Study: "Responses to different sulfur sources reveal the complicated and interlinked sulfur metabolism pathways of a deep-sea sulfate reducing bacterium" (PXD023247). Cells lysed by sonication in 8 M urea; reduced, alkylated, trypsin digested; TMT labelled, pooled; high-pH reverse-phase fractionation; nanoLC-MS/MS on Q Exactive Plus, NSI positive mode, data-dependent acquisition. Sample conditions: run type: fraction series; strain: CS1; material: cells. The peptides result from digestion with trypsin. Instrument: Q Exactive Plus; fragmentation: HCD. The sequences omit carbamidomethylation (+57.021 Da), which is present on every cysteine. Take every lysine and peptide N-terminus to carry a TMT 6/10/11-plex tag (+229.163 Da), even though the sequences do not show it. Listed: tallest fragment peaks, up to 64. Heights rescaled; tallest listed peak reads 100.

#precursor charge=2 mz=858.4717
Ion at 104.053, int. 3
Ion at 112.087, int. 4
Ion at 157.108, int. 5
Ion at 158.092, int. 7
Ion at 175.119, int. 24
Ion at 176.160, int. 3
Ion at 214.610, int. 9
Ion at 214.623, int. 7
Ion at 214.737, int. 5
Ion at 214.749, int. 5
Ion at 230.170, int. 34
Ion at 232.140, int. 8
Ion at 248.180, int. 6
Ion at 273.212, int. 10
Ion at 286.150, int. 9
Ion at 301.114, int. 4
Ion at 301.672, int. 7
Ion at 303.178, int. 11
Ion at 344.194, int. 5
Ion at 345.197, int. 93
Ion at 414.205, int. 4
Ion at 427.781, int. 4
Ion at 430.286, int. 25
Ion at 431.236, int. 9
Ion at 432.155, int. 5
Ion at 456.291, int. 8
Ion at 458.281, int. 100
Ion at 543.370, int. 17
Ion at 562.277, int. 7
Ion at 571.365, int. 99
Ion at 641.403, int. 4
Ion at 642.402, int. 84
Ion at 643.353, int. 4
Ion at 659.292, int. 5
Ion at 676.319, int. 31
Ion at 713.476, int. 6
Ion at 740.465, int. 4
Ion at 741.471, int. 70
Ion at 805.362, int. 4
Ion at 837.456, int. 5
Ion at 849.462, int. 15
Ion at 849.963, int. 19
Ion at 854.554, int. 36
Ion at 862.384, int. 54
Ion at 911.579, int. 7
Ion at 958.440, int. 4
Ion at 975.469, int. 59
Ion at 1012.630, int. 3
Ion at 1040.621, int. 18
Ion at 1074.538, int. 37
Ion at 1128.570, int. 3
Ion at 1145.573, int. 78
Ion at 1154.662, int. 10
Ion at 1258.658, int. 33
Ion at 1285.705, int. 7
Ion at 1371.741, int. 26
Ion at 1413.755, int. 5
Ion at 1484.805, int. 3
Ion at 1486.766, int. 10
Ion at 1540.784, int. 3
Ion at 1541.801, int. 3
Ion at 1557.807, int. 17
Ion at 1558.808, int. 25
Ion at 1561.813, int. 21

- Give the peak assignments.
  y1 +R	175.119
y2 +G	232.140
y3 +A	303.178
y4 +Q	431.236
y5 +M	562.277
y6 +N	676.319
y7 +E	805.362
y8 +G	862.384
y9 +L	975.469
y10 +V	1074.538
y11 +A	1145.573
y12 +I	1258.658
y13 +L	1371.741
b1 +D	345.197
b2 +L	458.281
b3 +I	571.365
b4 +A	642.402
b5 +V	741.471
b6 +L	854.554
b7 +G	911.579
b8 +E	1040.621
b9 +N	1154.662
b10 +M	1285.705
b11 +Q	1413.755
b12 +A	1484.805
y1-H2O	157.108
y1-NH3	158.092
y3-NH3	286.150
y4-NH3	414.205
y6-NH3	659.292
y9-NH3	958.440
a2	430.286
a3	543.370
a5	713.476
a8	1012.630
p-H2O++	849.462
p-NH3++	849.963
int(GEN)	301.114
int(GENM)	432.155
imm. M	104.053
imm. R-NH3	112.087
whole tag	230.170

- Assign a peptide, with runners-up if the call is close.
  DLIAVLGENMQAGR - 99%

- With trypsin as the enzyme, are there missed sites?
  There are none.

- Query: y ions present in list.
  y1, y2, y3, y4, y5, y6, y7, y8, y9, y10, y11, y12 and y13.

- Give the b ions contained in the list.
  b1, b2, b3, b4, b5, b6, b7, b8, b9, b10, b11 and b12.